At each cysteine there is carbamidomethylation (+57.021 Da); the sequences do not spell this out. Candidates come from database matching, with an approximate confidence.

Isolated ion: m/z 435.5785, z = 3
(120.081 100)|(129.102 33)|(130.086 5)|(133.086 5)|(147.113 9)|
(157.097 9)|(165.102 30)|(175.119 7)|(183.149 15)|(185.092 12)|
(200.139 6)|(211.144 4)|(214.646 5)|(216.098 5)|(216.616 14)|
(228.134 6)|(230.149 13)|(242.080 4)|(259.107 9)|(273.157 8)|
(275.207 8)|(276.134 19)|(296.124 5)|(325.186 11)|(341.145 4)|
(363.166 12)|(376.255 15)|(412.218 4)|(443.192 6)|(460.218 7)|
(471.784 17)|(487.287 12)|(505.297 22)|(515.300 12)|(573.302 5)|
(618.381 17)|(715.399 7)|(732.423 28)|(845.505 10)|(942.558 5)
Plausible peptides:
1) FQSPINIETKK (0.99)
Mods: none
Protein: carbonic anhydrase (CA2, C0IX24)
Protein positions: 43-53
Interpreted peaks: {"120.08": "F immonium", "129.10": "y1-H2O", "130.09": "y1-NH3", "147.11": "y1", "157.10": "internal SP-CO", "183.15": "internal PI-CO", "185.09": "internal SP", "200.14": "internal IN-CO", "211.14": "internal PI", "216.10": "internal QS", "228.13": "internal IN", "230.15": "internal TK", "259.11": "b2-NH3", "275.21": "y2", "276.13": "b2", "325.19": "internal PIN", "363.17": "b3", "376.26": "y3", "412.22": "internal SPIN", "443.19": "b4-NH3", "460.22": "b4", "471.78": "y8 2+", "487.29": "y4-H2O", "505.30": "y4", "515.30": "y9 2+", "573.30": "b5", "618.38": "y5", "715.40": "y6-NH3", "732.42": "y6", "845.51": "y7", "942.56": "y8"}

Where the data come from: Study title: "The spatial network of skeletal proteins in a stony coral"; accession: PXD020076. In terms of species, the sample is from Stylophora pistillata. Bleached skeletal powder cross-linked with BS3 (5 or 10 mM), decalcified in 0.5 M EDTA into soluble and insoluble fractions, SDS-PAGE stacked, in-gel trypsin digestion; C18 reversed-phase LC-MS/MS on Q Exactive HF, cross-link search. Sample conditions: material: skeleton (cleaned skeletal powder); treatment: BS3 cross-linking; extract: EDTA-soluble skeletal organic matrix. Peptides were produced with trypsin as the protease. Instrument: Q Exactive HF.